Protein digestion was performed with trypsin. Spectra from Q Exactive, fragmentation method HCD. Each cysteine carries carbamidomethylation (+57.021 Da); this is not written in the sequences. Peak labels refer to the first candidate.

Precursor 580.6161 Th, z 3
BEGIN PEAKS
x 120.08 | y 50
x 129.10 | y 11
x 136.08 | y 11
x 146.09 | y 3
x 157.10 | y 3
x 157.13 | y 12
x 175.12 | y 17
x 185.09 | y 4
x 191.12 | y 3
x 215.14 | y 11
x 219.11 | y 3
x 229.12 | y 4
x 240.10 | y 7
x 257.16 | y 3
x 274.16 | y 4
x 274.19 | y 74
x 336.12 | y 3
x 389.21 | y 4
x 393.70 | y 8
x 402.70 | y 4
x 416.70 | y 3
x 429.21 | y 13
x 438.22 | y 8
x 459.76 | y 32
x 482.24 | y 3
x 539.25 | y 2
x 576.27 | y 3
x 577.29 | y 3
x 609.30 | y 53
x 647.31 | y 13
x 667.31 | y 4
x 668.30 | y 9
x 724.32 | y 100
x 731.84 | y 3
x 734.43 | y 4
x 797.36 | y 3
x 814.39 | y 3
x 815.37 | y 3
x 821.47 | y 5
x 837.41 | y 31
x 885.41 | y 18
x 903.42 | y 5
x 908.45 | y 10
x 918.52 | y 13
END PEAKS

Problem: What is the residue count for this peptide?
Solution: Number of residues: 14.

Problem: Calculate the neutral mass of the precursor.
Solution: 1738.826 Da, i.e. (m/z − 1.00728) × 3.

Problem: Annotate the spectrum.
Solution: [(175.12, "y1 +R"), (274.19, "y2 +V"), (389.21, "y3 +D"), (609.30, "y5 +GY"), (724.32, "y6 +D"), (837.41, "y7 +I"), (908.45, "y8 +A"), (416.70, "b6^2"), (903.42, "b7 +A"), (257.16, "y2-NH3"), (240.10, "b2-NH3"), (482.24, "b3-NH3"), (539.25, "b4-NH3"), (667.31, "b5-H2O"), (668.30, "b5-NH3"), (815.37, "b6-NH3"), (885.41, "b7-H2O"), (191.12, "internal FA-CO"), (219.11, "internal FA"), (229.12, "internal ID"), (336.12, "internal DGY"), (576.27, "internal K(+114.04)GEF"), (120.08, "F immonium"), (136.08, "Y immonium")]

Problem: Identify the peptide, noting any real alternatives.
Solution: QQK(+114.04)GEFAIDGYDVR [99%]

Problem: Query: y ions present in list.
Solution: y1, y2, y3, y5, y6, y7 and y8.